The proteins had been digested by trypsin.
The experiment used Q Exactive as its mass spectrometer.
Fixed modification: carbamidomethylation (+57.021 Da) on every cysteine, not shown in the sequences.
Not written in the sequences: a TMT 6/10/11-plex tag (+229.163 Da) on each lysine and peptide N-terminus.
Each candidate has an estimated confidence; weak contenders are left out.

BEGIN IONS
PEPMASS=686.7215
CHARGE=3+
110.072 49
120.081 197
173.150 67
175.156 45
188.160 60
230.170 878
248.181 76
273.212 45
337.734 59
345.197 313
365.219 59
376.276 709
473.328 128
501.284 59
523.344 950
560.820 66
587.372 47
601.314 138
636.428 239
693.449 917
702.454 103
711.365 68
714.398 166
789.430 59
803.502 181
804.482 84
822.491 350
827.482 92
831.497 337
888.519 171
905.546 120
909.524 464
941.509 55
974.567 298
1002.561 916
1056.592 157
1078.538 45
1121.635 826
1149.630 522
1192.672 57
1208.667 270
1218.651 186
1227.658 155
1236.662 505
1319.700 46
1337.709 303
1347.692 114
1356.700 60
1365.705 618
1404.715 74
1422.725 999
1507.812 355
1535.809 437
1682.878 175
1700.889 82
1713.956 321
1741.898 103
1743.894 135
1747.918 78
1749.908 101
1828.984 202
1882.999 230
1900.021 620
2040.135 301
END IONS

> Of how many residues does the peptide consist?
Residues: 12.

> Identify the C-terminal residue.
K, that is, lysine.

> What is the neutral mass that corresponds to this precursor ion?
It is 2057.143 Da, since (m/z − 1.00728) × 3 gives that value.

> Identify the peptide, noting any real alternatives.
DKEGNFSEGLFK
Match probability: 99%

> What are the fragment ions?
immonium F 120.08 | cleaved tag 230.17 | b1 345.20 | y1 376.28 | y2 523.34 | y3 636.43 | y4 693.45 | b2 702.45 | a3 803.50 | y5-18 804.48 | y5 822.49 | b3 831.50 | b4 888.52 | y6 909.52 | a5 974.57 | b5 1002.56 | y7 1056.59 | a6 1121.64 | b6 1149.63 | a7 1208.67 | b7-18 1218.65 | y9 1227.66 | b7 1236.66 | a8 1337.71 | b8-18 1347.69 | y10 1356.70 | b8 1365.71 | b9-18 1404.72 | b9 1422.73 | a10 1507.81 | b10 1535.81 | b11 1682.88 | y11 1713.96

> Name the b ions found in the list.
b1, b2, b3, b4, b5, b6, b7, b8, b9, b10 and b11.

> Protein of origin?
FMN-binding glutamate synthase family protein (GQX37_11550, A0A850G0I0), residues 240 to 251; it is shared, with other genes numbering 11.

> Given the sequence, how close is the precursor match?
Calc. m/z 686.7207, error +1.2 ppm.